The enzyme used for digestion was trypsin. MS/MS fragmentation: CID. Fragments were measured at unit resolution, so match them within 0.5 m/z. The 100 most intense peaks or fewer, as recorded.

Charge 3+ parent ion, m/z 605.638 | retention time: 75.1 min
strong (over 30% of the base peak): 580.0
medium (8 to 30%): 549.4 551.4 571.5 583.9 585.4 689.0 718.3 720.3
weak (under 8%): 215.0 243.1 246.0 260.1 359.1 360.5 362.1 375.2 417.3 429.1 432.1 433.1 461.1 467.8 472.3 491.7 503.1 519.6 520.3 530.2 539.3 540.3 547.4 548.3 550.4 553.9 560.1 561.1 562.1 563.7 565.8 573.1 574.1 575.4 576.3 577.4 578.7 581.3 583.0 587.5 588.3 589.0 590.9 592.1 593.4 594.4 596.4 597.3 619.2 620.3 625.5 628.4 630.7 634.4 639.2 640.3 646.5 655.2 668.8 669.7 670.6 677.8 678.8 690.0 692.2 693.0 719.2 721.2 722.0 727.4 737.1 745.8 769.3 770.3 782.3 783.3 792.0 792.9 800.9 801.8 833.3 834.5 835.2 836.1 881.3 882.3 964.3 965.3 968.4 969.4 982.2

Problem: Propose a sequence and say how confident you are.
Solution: VDFVSGLYTLC[Carbamidomethyl]GAGDIK, 0.99

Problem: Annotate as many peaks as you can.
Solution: b4 at 461.1, y9^2 at 467.8, b5-18 at 530.2, y10^2 at 549.4, y6 at 560.1, y6 13C at 561.1, y12^2 at 634.4, y13^2 at 677.8, b7 at 718.3, b7 13C at 719.2, y7 at 720.3, y7 13C at 721.2, y15^2 at 800.9, b8 at 881.3, b8 13C at 882.3

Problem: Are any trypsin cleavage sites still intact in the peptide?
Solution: Zero missed sites.

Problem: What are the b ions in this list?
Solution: b4, b7 and b8.

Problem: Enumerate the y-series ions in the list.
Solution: y6, y7, y9, y10, y12, y13 and y15.

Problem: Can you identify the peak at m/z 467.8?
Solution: The m/z 467.8 peak is y9^2, meaning the last 9 residues (TLCGAGDIK), charge 2+.